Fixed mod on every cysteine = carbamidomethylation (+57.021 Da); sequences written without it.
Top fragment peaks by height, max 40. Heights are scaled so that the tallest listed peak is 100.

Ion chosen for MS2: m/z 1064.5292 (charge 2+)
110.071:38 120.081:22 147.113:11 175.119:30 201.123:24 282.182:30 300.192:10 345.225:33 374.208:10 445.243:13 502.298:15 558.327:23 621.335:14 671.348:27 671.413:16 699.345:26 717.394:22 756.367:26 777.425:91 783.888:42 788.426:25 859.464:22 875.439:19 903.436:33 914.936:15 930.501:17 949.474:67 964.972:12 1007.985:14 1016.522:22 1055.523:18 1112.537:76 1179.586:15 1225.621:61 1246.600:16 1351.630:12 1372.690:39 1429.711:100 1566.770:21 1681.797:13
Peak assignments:
110.07  imm. H
120.08  imm. F
175.12  y1
201.12  b2
282.18  b3-H2O
300.19  b3
345.23  y3
621.34  y5
671.35  a6
699.35  b6
756.37  b7
777.43  y7
783.89  y14++
875.44  a8
903.44  b8
914.94  y16++
949.47  y9
1007.99  y18++
1016.52  b9
1055.52  prec-H2O++
1112.54  y10
1179.59  b10
1225.62  y11
1351.63  b12
1372.69  y12
1429.71  y13
1566.77  y14
1681.80  y15
Best candidate: ISVFDHGFLYGDGVFEGIR
Conf.: very high, 99%
Competing matches: none
Chemical formula: C100H142N24O28
Calculated monoisotopic mass: 2127.0425 Da
Error: +0.6 ppm
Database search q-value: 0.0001
Taxon: Dehalobacter restrictus

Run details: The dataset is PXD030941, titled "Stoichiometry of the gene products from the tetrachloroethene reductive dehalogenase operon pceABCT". Derived from Dehalobacter restrictus. The sample was digested using trypsin. The peptide ions were fragmented by HCD; the mass spectrometer was Orbitrap Exploris 480.